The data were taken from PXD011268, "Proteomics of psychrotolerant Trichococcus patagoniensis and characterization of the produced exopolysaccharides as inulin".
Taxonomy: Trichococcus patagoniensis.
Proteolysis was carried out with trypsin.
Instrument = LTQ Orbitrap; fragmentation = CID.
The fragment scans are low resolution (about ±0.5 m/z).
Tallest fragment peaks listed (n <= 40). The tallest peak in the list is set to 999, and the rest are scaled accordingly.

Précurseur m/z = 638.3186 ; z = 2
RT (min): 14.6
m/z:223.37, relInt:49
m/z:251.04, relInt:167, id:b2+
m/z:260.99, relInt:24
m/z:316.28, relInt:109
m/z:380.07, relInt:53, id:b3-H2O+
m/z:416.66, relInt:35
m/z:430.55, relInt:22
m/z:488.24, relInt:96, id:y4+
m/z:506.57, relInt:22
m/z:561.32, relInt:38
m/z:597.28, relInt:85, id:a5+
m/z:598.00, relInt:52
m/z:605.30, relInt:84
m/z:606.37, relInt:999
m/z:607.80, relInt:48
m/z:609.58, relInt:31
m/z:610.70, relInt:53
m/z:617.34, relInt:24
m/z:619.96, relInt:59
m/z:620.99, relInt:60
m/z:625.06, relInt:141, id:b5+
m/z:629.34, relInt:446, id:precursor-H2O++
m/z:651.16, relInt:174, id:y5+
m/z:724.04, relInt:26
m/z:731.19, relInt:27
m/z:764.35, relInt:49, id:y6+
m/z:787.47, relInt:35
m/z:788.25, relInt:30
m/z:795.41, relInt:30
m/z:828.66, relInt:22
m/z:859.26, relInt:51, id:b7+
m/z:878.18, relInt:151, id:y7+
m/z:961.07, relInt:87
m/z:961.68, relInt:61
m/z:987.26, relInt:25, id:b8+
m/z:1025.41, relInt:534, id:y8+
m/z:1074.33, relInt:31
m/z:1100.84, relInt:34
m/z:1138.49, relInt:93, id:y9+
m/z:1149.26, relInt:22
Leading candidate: HLM(ox)NIYAQNR, confident, 99%
Elemental formula: C54H86N18O16S | Theoretical neutral mass: 1274.6190 Da | Error: +2.9 ppm | Explained intensity: 49% | Bond coverage: 8 of 9 | Protein: Malate dehydrogenase (Oxaloacetate-decarboxylating) (C8U37_1296, A0A2T5I980) | Residues: 65-74 | Taxon: Trichococcus patagoniensis | Stretches of unproven order: N9-R10